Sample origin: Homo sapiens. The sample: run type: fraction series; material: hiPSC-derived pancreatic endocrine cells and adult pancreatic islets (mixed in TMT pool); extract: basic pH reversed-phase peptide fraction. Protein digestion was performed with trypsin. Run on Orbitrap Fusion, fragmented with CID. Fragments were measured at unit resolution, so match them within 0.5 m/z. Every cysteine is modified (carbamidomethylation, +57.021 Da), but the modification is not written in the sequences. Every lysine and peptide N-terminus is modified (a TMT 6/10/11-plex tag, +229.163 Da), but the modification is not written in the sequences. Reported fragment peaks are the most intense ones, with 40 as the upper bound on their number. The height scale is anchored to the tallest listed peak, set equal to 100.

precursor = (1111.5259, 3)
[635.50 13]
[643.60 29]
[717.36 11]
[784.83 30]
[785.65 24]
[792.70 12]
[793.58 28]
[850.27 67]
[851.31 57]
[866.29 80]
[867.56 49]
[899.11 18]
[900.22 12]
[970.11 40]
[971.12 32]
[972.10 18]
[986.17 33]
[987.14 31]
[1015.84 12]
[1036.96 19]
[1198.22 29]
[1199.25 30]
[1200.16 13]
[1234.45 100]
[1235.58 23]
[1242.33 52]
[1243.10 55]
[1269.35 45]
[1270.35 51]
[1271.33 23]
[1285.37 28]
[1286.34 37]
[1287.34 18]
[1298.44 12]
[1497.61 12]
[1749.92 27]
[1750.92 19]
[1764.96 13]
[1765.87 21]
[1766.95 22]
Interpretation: GP[Oxidation]P[Oxidation]GPAGAP[Oxidation]GPQGFQGNP[Oxidation]GEP[Oxidation]GEP[Oxidation]GVSGPMGPR
ID confidence: less likely, 15%
Lower-ranked matches: GP[Oxidation]P[Oxidation]GPAGAP[Oxidation]GPQGFQGNP[Oxidation]GEP[Oxidation]GEPGVSGPM[Oxidation]GPR - less likely, 10%; anything else - more likely than not, 75%
Precursor neutral mass: 3331.556 Da
Ions assigned (top candidate):
y10+: 970.11
y13++: 635.50
y16++: 784.83
y21++: 1036.96
y25++: 1234.45
y27++: 1298.44
b8+: 866.29
y13+ or y26++: 1269.35